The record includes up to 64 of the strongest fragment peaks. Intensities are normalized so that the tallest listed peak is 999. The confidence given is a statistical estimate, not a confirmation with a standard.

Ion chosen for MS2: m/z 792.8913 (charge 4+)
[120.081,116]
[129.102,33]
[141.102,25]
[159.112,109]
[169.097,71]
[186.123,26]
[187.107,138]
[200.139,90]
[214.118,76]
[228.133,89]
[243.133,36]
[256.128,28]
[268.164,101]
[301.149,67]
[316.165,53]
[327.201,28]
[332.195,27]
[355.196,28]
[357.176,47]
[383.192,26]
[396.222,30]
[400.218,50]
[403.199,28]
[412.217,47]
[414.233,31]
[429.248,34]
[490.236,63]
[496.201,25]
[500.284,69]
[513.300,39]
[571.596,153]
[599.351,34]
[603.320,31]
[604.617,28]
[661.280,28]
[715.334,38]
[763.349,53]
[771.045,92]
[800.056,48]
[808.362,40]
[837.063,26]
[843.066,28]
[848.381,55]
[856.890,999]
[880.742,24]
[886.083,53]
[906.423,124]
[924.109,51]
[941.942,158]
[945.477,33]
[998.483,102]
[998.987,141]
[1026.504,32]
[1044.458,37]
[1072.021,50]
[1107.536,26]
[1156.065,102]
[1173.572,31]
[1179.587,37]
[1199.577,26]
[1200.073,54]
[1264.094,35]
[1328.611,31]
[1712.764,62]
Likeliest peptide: VSVNLEESPAFLAVPGEKEQGSHC(cam)ISGNGR
How sure: 99%
Competing matches: none
Theoretical neutral mass: 3167.5306 Da | Precursor error: +1.7 ppm | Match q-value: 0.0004 | Source protein: Alpha-2-macroglobulin (A2M, F6RI47) | Position in protein: 827-856 | Taxon: Equus caballus | Residues whose order the peaks leave open: V1-S2, V3-N4, G16-E17, K18-Q20, G21-H23, G27-R30
Annotation: y4 at 403.20; y5 at 490.24; y6 at 603.32; y7 at 763.35; y10 at 1044.46; y13++ at 715.33; y15++ at 808.36; y16 at 1712.76; y16++ at 856.89; y16+++ at 571.60; y17++ at 906.42; y17+++ at 604.62; y18++ at 941.94; y19++ at 998.48; y20++ at 1072.02; y21++ at 1107.54; y22++ at 1156.07; y22+++ at 771.05; y23++ at 1199.58; y23+++ at 800.06; y24++ at 1264.09; y24+++ at 843.07; y25++ at 1328.61; y25+++ at 886.08; b2 at 187.11; b4 at 400.22; b5 at 513.30; b10 at 1026.50; b11 at 1173.57; y16-NH3++ at 848.38; b2-H2O at 169.10; b3-H2O at 268.16; b4-NH3 at 383.19; a2 at 159.11; VN-CO internal at 186.12; NL-CO internal at 200.14; VN internal at 214.12; NL internal at 228.13; LE internal at 243.13; SPA internal at 256.13; SVN internal at 301.15; PAF internal at 316.17; VNL internal at 327.20; AFL internal at 332.20; NLE internal at 357.18; PGEK internal at 412.22; SVNL internal at 414.23; PAFL internal at 429.25; PAFLA internal at 500.28; PAFLAV internal at 599.35; imm F at 120.08; y19++ isotope at 998.99; y23++ isotope at 1200.07

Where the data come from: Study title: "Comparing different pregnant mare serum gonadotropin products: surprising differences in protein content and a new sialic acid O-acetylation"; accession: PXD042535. The sample was sourced from Equus caballus. The peptides result from digestion with trypsin. Instrument: Q Exactive.